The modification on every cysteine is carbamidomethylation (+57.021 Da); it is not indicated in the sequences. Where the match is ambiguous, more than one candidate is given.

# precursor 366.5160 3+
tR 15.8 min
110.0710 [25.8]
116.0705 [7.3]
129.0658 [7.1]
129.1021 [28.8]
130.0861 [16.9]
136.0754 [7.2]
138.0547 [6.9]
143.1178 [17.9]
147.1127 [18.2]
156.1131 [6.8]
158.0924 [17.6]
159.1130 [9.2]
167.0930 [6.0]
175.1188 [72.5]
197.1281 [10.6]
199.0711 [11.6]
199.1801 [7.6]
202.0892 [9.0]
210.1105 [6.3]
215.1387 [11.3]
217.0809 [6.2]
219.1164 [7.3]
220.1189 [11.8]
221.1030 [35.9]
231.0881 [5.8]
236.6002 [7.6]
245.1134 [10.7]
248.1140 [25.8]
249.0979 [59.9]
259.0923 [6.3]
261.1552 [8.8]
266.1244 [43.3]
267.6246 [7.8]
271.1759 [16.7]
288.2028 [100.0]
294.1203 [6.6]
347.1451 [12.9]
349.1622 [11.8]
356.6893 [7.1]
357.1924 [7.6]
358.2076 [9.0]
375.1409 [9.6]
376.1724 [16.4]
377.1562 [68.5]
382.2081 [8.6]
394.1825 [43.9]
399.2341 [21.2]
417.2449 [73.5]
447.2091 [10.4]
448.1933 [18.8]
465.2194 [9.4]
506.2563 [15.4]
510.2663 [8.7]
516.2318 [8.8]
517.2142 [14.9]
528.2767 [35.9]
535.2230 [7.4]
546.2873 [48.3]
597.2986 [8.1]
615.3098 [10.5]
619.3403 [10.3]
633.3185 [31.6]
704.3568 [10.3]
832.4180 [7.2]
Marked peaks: 175.1188 is y1 | 288.2028 is y2 | 417.2449 is y3 | 546.2873 is y4 | 633.3185 is y5 | 704.3568 is y6 | 832.4180 is y7 | 266.1244 is b2 | 394.1825 is b3 | 465.2194 is b4 | 158.0924 is y1-17 | 271.1759 is y2-17 | 399.2341 is y3-18 | 528.2767 is y4-18 | 615.3098 is y5-18 | 248.1140 is b2-18 | 249.0979 is b2-17 | 376.1724 is b3-18 | 377.1562 is b3-17 | 447.2091 is b4-18 | 448.1933 is b4-17 | 535.2230 is b5-17 | 267.6246 is b5-18(2+) | 199.0711 is internal-SE-18 | 217.0809 is internal-SE | 259.0923 is internal-EE | 110.0710 is Imm-H
Proposed peptide: QHQASEEIR
Confidence: confident
Mods: none
Elemental formula: C44H72N16O17
Explained intensity: 67%
Backbone bonds with an ion: 7 of 8
Protein: Spectrin beta chain, erythrocytic (SPTB, P11277)
Location: 1973-1981
Taxon: Homo sapiens
Measured neutral mass: 1096.526 Da

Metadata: The sample was taken from Homo sapiens. Recorded for this sample: clinical group: histologically normal; time: adult; material: platelets; extract: SDS-PAGE gel protein fractionation; method: gel fractionation, LTQ Orbitrap Elite; fraction: 05. The proteins underwent trypsin digestion. Peptide fragmentation: HCD.